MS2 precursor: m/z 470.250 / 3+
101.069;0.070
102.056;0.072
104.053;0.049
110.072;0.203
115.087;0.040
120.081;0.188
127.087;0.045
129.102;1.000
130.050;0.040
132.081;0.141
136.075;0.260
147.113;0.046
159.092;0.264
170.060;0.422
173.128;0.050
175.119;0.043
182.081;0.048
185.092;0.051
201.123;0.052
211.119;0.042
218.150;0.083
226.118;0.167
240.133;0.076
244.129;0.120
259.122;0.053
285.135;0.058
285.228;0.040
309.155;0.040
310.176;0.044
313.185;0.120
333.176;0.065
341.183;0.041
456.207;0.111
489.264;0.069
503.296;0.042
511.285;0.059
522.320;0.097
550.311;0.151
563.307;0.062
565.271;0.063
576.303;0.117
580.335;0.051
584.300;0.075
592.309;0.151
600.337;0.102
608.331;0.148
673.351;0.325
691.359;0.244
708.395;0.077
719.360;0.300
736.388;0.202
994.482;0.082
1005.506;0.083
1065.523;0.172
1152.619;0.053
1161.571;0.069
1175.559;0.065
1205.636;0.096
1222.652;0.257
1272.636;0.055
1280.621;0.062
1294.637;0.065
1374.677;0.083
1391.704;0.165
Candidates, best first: {"WARPPQPSGVDKA": 0.99}
Mods: none
Molecular formula: C63H97N19O18
Calculated mass: 1407.7259 Da
Explained intensity: 34%
Source protein: Sulfotransferase 1C2 (Sult1c2, Q9D939)
Precursor neutral mass: 1407.728 Da
Stretches of unproven order: A2-P5, G9-V10, K12-A13
Annotated peaks: immonium W = 159.092, y2-NH3 = 201.123, y2 = 218.150, int. SGV-H2O = 226.118, int. SGV = 244.129, y3 = 333.176, int. PSGV = 341.183, int. PSGVD = 456.207, y5 = 489.264, y6 = 576.303, a5 = 580.335, int. PSGVDK = 584.300, b5 = 608.331, y7 = 673.351, a6 = 708.395, b6-NH3 = 719.360, b6 = 736.388, y12-NH3 = 1205.636, y12 = 1222.652

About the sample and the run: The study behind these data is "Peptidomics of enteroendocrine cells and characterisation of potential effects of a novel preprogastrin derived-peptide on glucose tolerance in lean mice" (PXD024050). Sampled organism(s): Mus musculus. Undigested sample; no protease applied. Acquisition was done on Q Exactive.